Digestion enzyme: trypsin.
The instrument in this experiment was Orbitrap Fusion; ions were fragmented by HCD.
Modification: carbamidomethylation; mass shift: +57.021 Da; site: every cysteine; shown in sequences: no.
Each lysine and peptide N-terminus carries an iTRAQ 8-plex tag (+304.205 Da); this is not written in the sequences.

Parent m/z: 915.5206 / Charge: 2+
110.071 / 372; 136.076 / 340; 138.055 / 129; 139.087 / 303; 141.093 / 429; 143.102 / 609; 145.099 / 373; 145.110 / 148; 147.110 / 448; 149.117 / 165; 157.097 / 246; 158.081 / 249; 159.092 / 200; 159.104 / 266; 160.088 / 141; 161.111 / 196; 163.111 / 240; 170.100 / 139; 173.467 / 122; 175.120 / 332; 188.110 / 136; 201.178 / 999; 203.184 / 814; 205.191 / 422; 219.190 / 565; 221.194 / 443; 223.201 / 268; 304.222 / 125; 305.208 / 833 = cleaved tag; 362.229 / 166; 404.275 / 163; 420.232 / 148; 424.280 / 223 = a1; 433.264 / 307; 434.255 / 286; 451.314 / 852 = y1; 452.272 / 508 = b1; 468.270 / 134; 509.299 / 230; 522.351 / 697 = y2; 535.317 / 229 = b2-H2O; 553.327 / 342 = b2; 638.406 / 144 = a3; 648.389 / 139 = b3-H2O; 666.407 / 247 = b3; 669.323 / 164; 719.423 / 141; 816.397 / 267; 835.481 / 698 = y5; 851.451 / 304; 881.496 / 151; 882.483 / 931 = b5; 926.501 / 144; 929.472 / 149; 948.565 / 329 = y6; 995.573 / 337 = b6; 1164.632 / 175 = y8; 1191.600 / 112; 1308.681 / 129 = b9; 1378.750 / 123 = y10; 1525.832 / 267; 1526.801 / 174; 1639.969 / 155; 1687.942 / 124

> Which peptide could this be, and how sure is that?
  FTITDLPTDAK (confidence 99%)

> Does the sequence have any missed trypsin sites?
Zero.

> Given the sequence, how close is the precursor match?
Theory gives m/z 915.5271; the error is then -7.1 ppm.

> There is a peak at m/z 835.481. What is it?
The signal at m/z 835.481 corresponds to y5, namely the last 5 residues (PTDAK), charge 1+.